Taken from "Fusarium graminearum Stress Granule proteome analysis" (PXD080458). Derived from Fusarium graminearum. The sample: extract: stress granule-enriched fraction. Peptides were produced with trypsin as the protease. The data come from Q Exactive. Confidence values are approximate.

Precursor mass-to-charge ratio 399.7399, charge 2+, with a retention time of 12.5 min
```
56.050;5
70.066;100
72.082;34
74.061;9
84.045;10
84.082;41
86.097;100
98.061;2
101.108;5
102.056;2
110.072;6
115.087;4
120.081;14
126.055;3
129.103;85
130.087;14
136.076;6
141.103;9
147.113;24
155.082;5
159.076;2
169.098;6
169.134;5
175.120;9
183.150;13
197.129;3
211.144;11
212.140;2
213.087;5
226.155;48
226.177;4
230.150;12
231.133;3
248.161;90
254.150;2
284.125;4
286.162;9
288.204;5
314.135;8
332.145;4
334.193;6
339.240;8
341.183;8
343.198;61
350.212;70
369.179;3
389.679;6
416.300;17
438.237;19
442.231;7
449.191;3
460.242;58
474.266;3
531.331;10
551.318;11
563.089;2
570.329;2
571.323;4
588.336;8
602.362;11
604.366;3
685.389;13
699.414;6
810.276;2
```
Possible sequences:
* LPKPDTK (confidence 99%)
Chemical formula: C36H63N9O11; Mass error: +0.7 ppm; Cleavages seen: 5 of 6; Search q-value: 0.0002; Source protein: 5'-hydroxyaverantin dehydrogenase (FUG_LOCUS18869, A0A2H3GTN4); Location: 140-146; Observed mass: 797.465 Da; Stretches of unproven order: P4-D5
Peak labels:
  70.066 immonium P
  74.061 immonium T
  84.082 immonium K-NH3
  86.097 immonium L/I
  101.108 immonium K
  129.103 y1-H2O
  130.087 y1-NH3
  147.113 y1
  183.150 a2
  211.144 b2
  213.087 int. PD
  226.155 int. PK
  230.150 y2-H2O
  231.133 y2-NH3
  248.161 y2
  286.162 y5-NH3²⁺
  314.135 int. PDT
  334.193 y6-H2O²⁺
  339.240 b3
  341.183 int. KPD
  343.198 y6²⁺
  438.237 int. PKPD
  442.231 y4-H2O
  460.242 y4
  551.318 b5
  570.329 y5-H2O
  588.336 y5
  685.389 y6